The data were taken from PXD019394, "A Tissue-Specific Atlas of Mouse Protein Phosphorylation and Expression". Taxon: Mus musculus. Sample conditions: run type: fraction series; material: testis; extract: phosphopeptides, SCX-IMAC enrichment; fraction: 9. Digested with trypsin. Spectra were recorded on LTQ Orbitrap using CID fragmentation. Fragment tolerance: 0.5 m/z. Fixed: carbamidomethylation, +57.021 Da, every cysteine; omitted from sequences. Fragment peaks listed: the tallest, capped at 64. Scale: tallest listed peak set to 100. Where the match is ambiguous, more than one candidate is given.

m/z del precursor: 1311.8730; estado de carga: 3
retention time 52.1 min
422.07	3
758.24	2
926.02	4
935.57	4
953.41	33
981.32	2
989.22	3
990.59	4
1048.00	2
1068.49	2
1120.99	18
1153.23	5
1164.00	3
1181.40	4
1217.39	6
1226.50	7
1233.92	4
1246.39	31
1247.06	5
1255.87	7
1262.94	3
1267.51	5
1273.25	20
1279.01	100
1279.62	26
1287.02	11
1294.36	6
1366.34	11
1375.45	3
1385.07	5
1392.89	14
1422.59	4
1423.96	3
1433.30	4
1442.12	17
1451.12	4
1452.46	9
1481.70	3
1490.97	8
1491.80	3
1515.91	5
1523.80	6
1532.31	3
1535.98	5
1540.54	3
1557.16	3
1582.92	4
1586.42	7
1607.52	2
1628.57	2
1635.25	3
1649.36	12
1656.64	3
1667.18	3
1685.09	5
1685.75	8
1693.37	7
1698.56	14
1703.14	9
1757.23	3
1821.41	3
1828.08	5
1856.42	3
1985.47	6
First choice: HSLEAGYICDAES(+79.97)DLDERVS(+79.97)DDDLDPSFTVSTSK
Match probability: 0.75
Could also be: HSLEAGY(+79.97)ICDAESDLDERVS(+79.97)DDDLDPSFTVSTSK - 0.20
The peaks do not settle the modification site.
Protein: Fibrosin (Fbrs, A0A1N9PTV1)
Residues: 214-247
Fragment matches (top candidate): 422.07 = y4; 758.24 = b7; 926.02 = y17-H3PO4(2+); 953.41 = y9; 990.59 = y18-H3PO4(2+); 1048.00 = y19-H3PO4(2+); 1068.49 = y10; 1120.99 = b19(2+); 1153.23 = y20(2+); 1181.40 = y11; 1217.39 = b11; 1279.01 = precursor-H3PO4(3+); 1294.36 = y22(2+); 1433.30 = b24(2+); 1442.12 = b25-H3PO4(2+); 1452.46 = y25(2+); 1490.97 = b25(2+); 1582.92 = b27(2+); 1607.52 = b28-H3PO4(2+); 1628.57 = b14; 1649.36 = y29-H3PO4(2+); 1656.64 = b28(2+); 1685.09 = y30-H3PO4(2+); 1693.37 = y15; 1856.42 = b16; 1985.47 = b17